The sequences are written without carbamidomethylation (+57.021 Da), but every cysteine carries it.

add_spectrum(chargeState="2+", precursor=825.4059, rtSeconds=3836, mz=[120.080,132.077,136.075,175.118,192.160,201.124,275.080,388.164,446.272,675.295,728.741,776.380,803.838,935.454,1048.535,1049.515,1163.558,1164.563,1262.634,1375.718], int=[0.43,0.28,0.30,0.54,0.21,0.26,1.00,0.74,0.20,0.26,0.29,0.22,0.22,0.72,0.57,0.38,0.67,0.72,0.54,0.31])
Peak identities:
- 175.118: y_1
- 935.454: y_7
- 1048.535: y_8
- 1163.558: y_9
- 1262.634: y_10
- 1375.718: y_11
- 275.080: b_2
- 388.164: b_3
- 201.124: internal-IS
- 120.080: imm(F)
- 136.075: imm(Y)
- 1164.563: y_9 isotope
Sequence: NCLVDISYSYFLR (almost certain, 99%)
Modifications: only the fixed ones; Molecular formula: C75H112N18O22S; Mass error: +3.2 ppm; Matched intensity: 77%; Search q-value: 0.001; Protein match: DUF7467 domain-containing protein (CAUS1442_LOCUS12175, A0A7R9X0I8); Position in protein: 191-203; Organism: Craspedostauros australis

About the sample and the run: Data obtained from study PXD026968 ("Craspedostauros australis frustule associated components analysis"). The sample was obtained from Craspedostauros australis. Sample details: material: frustule (cell wall) extract. Digestion: trypsin. Instrument: Q Exactive HF.